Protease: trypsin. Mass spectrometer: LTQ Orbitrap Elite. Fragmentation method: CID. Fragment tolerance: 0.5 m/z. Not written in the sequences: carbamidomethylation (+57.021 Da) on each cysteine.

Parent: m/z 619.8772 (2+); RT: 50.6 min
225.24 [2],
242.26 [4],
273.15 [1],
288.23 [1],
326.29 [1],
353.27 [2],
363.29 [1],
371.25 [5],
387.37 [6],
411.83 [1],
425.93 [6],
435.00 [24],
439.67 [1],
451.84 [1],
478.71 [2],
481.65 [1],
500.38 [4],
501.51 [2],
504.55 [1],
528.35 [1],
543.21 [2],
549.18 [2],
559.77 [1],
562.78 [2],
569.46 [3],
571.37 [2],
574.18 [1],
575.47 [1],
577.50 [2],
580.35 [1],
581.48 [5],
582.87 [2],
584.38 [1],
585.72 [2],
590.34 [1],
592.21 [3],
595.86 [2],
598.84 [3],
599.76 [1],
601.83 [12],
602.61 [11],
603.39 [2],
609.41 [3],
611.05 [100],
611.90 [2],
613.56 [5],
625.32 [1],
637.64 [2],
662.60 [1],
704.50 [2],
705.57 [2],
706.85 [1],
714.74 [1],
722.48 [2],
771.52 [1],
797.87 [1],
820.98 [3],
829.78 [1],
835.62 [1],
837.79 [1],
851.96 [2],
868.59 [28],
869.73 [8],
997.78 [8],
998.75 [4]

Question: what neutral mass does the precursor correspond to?
1237.740 Da, found by subtracting 1.00728 from the m/z and multiplying the difference by 2.

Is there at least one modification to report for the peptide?
No, there is none to report.

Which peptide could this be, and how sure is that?
QLEPGTLIVIR
Confidence: 99%

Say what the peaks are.
387.37 is y3, 500.38 is y4, 613.56 is y5, 868.59 is y8, 435.00 is y8++, 997.78 is y9, 242.26 is b2, 371.25 is b3, 425.93 is y8-H2O++, 353.27 is b3-H2O, 609.41 is b6-NH3, 722.48 is b7-NH3, 611.05 is p-H2O++, 501.51 is y4 13C, 869.73 is y8 13C, 998.75 is y9 13C

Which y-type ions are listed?
y3, y4, y5, y8 and y9.

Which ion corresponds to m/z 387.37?
m/z 387.37, ion y3, the last 3 residues (VIR), charge 1+.

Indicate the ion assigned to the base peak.
m/z 611.05 is p-H2O++: the whole peptide after loss of water.

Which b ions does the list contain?
b2 and b3.